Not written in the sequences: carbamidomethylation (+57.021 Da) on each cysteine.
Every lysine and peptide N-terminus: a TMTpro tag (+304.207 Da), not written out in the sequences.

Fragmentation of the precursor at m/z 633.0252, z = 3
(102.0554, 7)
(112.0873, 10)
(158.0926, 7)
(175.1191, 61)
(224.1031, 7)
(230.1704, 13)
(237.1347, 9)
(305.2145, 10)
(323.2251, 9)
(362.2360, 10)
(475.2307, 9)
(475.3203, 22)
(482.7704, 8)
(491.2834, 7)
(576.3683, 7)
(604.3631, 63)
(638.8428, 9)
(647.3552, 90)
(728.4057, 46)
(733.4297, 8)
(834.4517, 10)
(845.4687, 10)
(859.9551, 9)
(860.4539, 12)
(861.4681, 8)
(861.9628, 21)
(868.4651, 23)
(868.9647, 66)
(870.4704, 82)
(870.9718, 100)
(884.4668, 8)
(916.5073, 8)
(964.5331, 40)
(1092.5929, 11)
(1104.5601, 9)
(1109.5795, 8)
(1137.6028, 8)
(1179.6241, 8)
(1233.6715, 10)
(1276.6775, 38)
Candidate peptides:
* GLEPSGAPRPNLTQR 0.99
PTMs: only the fixed ones
Theoretical neutral mass: 1896.0502 Da
Error: +1.9 ppm
Intensity explained: 52%
From protein: Protein FAM83H (FAM83H, Q6ZRV2)
Protein positions: 533-547
Organism: Homo sapiens
Precursor neutral mass: 1896.054 Da
Order not shown by the fragments: P4-G6, P8-R9, P10-Q14
Labelled peaks:
647.3552 → y12^2
604.3631 → b3
175.1191 → y1
728.4057 → y6
964.5331 → y8-17
1276.6775 → y12-17
475.3203 → b2
1092.5929 → y10-17
112.0873 → imm(R-17)
845.4687 → b6
305.2145 → cleaved tag
362.2360 → b1
638.8428 → y12-17^2
482.7704 → y8-17^2
1179.6241 → y11-17
916.5073 → b7
158.0926 → y1-17
491.2834 → y8^2
576.3683 → a3
102.0554 → imm(E)

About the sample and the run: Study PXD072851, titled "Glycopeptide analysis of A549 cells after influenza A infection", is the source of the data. Recorded for this sample: organism: Homo sapiens; influenza A virus; strain: A549; material: cells; fraction: F14. Digestion: trypsin. Fragmentation | HCD.